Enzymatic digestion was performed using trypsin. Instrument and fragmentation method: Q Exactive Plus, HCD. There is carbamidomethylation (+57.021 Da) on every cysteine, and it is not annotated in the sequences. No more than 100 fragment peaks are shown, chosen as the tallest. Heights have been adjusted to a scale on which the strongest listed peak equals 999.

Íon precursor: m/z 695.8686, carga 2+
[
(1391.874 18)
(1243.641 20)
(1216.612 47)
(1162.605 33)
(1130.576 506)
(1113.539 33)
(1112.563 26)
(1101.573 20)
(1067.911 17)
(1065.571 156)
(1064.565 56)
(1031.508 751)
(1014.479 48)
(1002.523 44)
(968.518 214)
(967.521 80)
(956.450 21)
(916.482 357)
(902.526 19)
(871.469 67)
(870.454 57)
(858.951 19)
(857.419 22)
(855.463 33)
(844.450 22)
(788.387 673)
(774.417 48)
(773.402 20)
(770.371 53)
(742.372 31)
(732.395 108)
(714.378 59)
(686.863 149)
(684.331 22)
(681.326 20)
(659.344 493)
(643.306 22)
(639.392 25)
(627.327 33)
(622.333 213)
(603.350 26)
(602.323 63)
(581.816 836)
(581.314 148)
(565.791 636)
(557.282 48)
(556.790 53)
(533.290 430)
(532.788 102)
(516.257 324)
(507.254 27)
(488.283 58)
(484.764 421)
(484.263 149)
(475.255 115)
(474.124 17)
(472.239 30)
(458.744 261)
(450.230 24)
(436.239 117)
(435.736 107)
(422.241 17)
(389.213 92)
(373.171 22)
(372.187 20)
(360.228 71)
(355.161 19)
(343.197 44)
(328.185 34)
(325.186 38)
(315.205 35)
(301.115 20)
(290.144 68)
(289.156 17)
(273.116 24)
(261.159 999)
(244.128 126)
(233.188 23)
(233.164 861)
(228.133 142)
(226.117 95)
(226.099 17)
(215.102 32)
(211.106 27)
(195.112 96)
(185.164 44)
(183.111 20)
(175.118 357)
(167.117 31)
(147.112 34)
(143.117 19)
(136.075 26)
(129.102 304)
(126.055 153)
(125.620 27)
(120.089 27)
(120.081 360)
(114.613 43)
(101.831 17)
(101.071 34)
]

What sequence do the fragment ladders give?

Precursor m/z 695.8686 at 2+ works out to 1389.723 Da neutral mass.

y series (read from the C-terminus; start 19.018, water plus a proton):
y1 175.118: +156.100 = R
y2 290.144: +115.026 = D
y3 389.213: +99.069 = V
y4 488.283: +99.070 = V
y5 602.323: +114.040 = N
y6 659.344: +57.021 = G
y7 788.387: +129.043 = E
y8 916.482: +128.095 = K
y9 1031.508: +115.026 = D
y10 1130.576: +99.068 = V
Subtracting the last y ion from MH+: 260.15 = perhaps F + L/I (order unknown)

b ladder, starting at 1.007 for a proton, read from the N-terminus:
b2 261.159: +260.152 = perhaps F + L/I (order unknown)
b3 360.228: +99.069 = V
b4 475.255: +115.027 = D
b5 603.350: +128.095 = K
b6 732.395: +129.045 = E
b? 1002.523: +270.128 = perhaps N + R (order unknown)
b? 1216.612: +214.089 = perhaps D + V (order unknown)
From the final b ion to the full peptide (MH+, water subtracted): 156.11 = R

That gives <260.152>VDKEGNVVDR; these steps do not settle the rest.

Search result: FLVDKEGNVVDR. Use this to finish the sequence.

Gap 260.152 -> FL (260.152)
Calculated mass 1389.725 Da; observed 1389.723 Da.

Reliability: very high, 99%
Explained peaks: [(261.159, "b2"), (233.164, "a2"), (1031.508, "y9"), (788.387, "y7"), (565.791, "y10^2+"), (1130.576, "y10"), (659.344, "y6"), (120.081, "Imm-F"), (916.482, "y8"), (175.118, "y1"), (516.257, "y9^2+"), (458.744, "y8^2+"), (622.333, "y11^2+"), (686.863, "parent-H2O^2+"), (244.128, "int. DK"), (475.255, "b4"), (732.395, "b6"), (389.213, "y3"), (360.228, "b3"), (290.144, "y2"), (602.323, "y5"), (714.378, "b6-H2O"), (488.283, "y4"), (556.790, "y10-H2O^2+"), (770.371, "y7-H2O"), (557.282, "y10-NH3^2+"), (1014.479, "y9-NH3"), (1216.612, "b11"), (1002.523, "b9"), (343.197, "int. VDK"), (328.185, "int. LVD"), (215.102, "int. VD"), (472.239, "int. VDKE"), (507.254, "y9-H2O^2+"), (1112.563, "y10-H2O"), (603.350, "b5"), (450.230, "y8-NH3^2+"), (273.116, "y2-NH3"), (373.171, "int. DKE"), (301.115, "int. EGN"), (372.187, "y3-NH3"), (355.161, "int. DKE-H2O")]